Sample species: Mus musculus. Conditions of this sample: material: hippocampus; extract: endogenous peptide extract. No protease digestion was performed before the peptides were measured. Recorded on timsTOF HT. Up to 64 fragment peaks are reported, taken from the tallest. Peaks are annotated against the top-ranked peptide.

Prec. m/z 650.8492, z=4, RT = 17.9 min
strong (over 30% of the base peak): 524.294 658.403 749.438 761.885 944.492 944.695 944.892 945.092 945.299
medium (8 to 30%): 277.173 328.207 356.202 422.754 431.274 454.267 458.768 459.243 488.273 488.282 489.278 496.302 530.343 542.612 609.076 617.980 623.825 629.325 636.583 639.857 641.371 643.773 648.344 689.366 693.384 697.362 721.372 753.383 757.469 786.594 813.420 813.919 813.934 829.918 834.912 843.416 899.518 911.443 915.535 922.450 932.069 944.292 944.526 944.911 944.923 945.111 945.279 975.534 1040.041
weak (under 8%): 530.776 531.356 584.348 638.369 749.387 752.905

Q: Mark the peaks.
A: 431.274 -> y3 | 530.343 -> y4 | 658.403 -> y5 | 757.469 -> y6 | 422.754 -> y7(2+) | 915.535 -> y8 | 721.372 -> y12(2+) | 813.420 -> y14(2+) | 542.612 -> y14(3+) | 617.980 -> y16(3+) | 356.202 -> b3 | 524.294 -> b5 | 749.438 -> b7 | 975.534 -> b9 | 488.273 -> b9(2+) | 697.362 -> b13(2+) | 761.885 -> b14(2+) | 843.416 -> b15(2+) | 922.450 -> b17(2+) | 641.371 -> y5-NH3 | 753.383 -> b14-NH3(2+) | 834.912 -> b15-NH3(2+) | 328.207 -> a3 | 496.302 -> a5 | 813.919 -> y14(2+) M+1

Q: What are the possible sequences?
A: RAQPAPKPEPSFSEYASVQVQRK
Confidence: high

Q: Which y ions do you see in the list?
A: y3, y4, y5, y6, y7, y8, y12, y14 and y16.